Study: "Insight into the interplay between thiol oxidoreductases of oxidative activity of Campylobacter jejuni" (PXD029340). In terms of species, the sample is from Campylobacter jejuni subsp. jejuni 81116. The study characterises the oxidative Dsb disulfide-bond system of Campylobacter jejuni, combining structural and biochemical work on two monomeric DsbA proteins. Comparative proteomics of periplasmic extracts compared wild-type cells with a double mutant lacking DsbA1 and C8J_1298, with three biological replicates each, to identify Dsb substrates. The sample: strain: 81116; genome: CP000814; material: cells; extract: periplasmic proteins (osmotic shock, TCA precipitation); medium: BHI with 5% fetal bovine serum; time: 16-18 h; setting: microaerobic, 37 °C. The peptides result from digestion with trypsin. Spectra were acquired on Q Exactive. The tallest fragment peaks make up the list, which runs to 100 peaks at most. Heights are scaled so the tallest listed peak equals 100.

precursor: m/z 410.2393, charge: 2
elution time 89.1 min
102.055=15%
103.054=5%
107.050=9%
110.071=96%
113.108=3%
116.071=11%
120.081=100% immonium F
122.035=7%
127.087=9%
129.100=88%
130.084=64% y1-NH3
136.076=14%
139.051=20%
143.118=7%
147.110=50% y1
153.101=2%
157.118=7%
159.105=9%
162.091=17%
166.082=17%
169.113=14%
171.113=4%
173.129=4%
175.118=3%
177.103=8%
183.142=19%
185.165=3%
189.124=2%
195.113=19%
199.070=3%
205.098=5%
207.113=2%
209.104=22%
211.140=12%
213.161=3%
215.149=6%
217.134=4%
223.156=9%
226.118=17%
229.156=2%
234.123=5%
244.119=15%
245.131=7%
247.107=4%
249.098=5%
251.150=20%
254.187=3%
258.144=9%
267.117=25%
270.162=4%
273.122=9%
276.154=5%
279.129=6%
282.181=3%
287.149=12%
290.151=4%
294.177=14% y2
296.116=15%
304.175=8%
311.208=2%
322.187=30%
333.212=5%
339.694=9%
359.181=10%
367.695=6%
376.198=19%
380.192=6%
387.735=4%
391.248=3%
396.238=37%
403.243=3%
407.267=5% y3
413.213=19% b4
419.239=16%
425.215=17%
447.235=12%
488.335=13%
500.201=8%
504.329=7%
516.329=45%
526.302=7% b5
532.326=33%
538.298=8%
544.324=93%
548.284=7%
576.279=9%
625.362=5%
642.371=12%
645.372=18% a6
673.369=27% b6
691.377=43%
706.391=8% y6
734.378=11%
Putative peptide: IQGNLFK (confidence 0.75) or anything else (confidence 0.25)
Measured neutral mass: 818.464 Da